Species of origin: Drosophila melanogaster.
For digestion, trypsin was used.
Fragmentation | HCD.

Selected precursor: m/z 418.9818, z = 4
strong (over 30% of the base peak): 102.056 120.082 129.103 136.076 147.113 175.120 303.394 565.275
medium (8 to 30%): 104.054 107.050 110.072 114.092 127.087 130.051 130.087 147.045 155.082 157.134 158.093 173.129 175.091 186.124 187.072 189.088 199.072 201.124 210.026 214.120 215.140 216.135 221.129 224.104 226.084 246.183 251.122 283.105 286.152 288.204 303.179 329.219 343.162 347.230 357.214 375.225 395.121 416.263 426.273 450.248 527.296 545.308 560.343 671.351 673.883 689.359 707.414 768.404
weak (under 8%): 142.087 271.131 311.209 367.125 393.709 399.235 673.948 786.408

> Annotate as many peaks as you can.
175.120 y(1) +R
288.204 y(2) +I
416.263 y(3) +Q
545.308 y(4) +E
689.359 y(6) +GS
786.408 y(7) +P
393.709 y(7)++
216.135 b(2) +SK
329.219 b(3) +I
426.273 b(4) +P
158.093 y(1)-NH3
399.235 y(3)-NH3
527.296 y(4)-H2O
671.351 y(6)-H2O
768.404 y(7)-H2O
311.209 b(3)-H2O
343.162 internal TPGS
102.056 immonium E
120.082 immonium F

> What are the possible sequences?
- SKIPFNVTPGSEQIR | 99%

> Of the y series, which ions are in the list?
y1, y2, y3, y4, y6 and y7.

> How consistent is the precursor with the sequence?
Calculation gives m/z 418.9809, hence an error of +2.2 ppm.

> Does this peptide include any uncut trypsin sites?
Count: 1. Location: after K2.